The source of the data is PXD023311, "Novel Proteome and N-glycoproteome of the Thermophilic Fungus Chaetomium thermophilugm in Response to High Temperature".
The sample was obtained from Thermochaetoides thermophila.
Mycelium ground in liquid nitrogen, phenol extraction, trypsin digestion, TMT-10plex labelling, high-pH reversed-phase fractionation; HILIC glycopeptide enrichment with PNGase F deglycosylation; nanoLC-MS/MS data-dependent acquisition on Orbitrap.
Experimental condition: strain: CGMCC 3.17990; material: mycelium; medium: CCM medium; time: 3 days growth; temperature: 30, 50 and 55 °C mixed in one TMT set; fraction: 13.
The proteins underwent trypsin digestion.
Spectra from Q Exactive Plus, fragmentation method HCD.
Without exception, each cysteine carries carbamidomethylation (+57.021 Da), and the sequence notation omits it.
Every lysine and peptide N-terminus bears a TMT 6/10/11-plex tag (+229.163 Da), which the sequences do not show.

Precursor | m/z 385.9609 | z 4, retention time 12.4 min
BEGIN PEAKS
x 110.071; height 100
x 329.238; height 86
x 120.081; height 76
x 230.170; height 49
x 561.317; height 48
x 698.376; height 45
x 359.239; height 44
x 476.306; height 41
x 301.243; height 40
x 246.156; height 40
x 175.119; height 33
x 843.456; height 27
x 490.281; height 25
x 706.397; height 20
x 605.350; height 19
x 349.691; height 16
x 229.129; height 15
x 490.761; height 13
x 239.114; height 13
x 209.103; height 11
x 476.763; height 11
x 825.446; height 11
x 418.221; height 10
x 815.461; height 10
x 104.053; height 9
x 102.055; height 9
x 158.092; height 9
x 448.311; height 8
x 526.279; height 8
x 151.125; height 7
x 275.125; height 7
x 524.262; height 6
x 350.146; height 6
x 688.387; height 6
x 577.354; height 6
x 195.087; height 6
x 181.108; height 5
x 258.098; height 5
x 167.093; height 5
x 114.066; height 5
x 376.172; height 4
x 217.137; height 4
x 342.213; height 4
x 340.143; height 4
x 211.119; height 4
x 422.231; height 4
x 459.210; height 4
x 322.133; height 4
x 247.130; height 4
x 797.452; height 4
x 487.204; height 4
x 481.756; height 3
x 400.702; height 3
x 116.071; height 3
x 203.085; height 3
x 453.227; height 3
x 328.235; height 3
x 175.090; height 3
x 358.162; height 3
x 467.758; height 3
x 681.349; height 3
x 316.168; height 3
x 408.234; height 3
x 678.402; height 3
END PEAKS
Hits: {"VFETHHAMIAR": "secure"}
Modified residues: only the fixed ones
Elemental formula: C66[13C]4H110N19[15N]O17S
Error: -2.5 ppm
Explained intensity: 92%
Bonds covered: 10 of 10
Source protein: Isoleucine--tRNA ligase, cytoplasmic (CTHT_0007350, G0RYN8)
Order not fixed by the main ion series: none
Assigned peaks:
y1+ 175.119
y2+ 246.156
y3+ 359.239
y4+ 490.281
y5+ 561.317
y6+ 698.376
y6++ 349.691
y7++ 418.221
b1+ 329.238
b2+ 476.306
b3+ 605.350
b4+ 706.397
b5+ 843.456
b5++ 422.231
b6++ 490.761
b7++ 526.279
y1-NH3+ 158.092
y2-NH3+ 229.129
y3-NH3+ 342.213
y6-NH3+ 681.349
y9-H2O++ 524.262
b4-H2O+ 688.387
b5-H2O+ 825.446
b6-H2O++ 481.756
a1+ 301.243
a2+ 448.311
a3+ 577.354
a4+ 678.402
a5+ 815.461
AM-CO internal 175.090
HA-CO internal 181.108
AM internal 203.085
HA internal 209.103
TH-CO internal 211.119
TH internal 239.114
HH-CO internal 247.130
HH internal 275.125
AMI internal 316.168
HAM internal 340.143
THH-H2O internal 358.162
THH internal 376.172
HAMI internal 453.227
imm. E 102.055
imm. M 104.053
imm. H 110.071
imm. F 120.081
whole tag 230.170